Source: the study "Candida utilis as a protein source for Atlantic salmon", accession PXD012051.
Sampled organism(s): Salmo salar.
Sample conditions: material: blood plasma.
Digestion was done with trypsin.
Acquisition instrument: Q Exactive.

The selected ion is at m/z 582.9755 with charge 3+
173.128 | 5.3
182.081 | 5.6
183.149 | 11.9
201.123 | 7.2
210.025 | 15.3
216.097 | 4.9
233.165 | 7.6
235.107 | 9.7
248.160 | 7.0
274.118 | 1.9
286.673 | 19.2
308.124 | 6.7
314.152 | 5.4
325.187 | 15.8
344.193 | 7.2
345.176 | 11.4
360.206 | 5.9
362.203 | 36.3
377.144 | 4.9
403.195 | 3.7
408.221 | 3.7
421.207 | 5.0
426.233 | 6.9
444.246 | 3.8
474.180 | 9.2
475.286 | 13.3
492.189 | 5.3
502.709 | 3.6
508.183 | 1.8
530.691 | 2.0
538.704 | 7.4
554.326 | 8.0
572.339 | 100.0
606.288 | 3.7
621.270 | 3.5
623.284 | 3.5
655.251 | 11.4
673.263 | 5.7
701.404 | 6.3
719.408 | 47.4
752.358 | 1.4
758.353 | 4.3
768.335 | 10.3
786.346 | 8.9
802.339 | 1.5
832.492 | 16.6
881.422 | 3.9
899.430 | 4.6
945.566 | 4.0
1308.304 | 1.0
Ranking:
* ISM(+15.99)FSGYLLFPINTK: very high, 99%
Formula: C83H127N17O22S; Calculated monoisotopic mass: 1745.9062 Da; Precursor mass error: -0.9 ppm; Intensity explained: 69%; Bonds covered: 8 of 14; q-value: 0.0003; Source protein: Cerebellin-2 (LOC123727253, A0ABM3CYA5); Position in protein: 215-229; Observed mass: 1745.905 Da; Order not shown by the fragments: I1-S2, M3-Y7, T14-K15
Fragment matches: 173.128 a2; 201.123 b2; 216.097 int(NT); 235.107 int(FS); 248.160 y2; 286.673 y5²⁺; 308.124 int(SGY); 325.187 int(PIN); 344.193 y3-H2O; 345.176 y3-NH3; 360.206 y6²⁺; 362.203 y3; 421.207 int(SGYL); 426.233 int(PINT); 475.286 y4; 554.326 y5-H2O; 572.339 y5; 621.270 b6-H2O; 701.404 y6-H2O; 719.408 y6; 802.339 b7; 832.492 y7